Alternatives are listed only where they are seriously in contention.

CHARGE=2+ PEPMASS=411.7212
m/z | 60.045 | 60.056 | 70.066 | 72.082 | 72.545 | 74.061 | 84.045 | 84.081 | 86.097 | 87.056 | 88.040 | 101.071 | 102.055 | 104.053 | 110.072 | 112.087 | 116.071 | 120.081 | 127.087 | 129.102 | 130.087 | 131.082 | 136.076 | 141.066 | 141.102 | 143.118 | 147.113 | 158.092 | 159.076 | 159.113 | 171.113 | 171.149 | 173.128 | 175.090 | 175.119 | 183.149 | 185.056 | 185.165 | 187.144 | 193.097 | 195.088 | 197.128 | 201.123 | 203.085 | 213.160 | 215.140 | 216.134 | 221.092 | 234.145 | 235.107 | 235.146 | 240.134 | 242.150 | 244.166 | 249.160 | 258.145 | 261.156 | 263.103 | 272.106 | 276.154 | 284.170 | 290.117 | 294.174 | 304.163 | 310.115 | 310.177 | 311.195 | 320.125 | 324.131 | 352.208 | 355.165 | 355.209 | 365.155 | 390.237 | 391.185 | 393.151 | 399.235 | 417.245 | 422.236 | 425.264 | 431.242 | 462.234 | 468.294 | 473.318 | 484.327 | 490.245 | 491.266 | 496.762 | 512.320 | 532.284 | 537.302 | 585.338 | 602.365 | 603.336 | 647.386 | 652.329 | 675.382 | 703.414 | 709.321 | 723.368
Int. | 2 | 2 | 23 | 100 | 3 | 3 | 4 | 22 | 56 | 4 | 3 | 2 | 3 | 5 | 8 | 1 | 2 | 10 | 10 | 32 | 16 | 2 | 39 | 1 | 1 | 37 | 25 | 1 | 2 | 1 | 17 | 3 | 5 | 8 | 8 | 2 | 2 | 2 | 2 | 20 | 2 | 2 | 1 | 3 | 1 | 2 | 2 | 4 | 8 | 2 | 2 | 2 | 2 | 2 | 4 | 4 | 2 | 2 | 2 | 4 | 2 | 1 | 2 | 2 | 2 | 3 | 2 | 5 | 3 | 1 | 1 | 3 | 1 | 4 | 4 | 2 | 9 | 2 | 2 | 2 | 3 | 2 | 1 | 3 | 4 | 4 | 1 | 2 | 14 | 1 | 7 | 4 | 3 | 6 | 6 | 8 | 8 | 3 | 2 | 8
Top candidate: VADFGVSK - 0.99
Monoisotopic mass: 821.4283 Da; Precursor mass error: -0.6 ppm; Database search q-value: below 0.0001; Observed mass: 821.428 Da
What each peak is:
S immonium: 60.05
V immonium: 72.08
K-NH3 immonium: 84.08
D immonium: 88.04
F immonium: 120.08
y1-H2O: 129.10
y1-NH3: 130.09
a2: 143.12
y1: 147.11
b2: 171.11
y2-H2O: 216.13
y2: 234.15
a3: 258.15
DFG internal: 320.13
y4: 390.24
y5: 537.30
y6: 652.33
y7: 723.37

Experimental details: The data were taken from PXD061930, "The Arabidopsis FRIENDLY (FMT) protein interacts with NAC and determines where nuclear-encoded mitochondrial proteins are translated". The sample was sourced from Arabidopsis thaliana. Recorded for this sample: material: seedlings; time: 8 days growth, 6 h biotin labelling; medium: liquid medium; extract: streptavidin-purified biotinylated proteins, on-bead trypsin digest. Proteolysis was carried out with trypsin. What were the spectra measured on? Q Exactive Plus.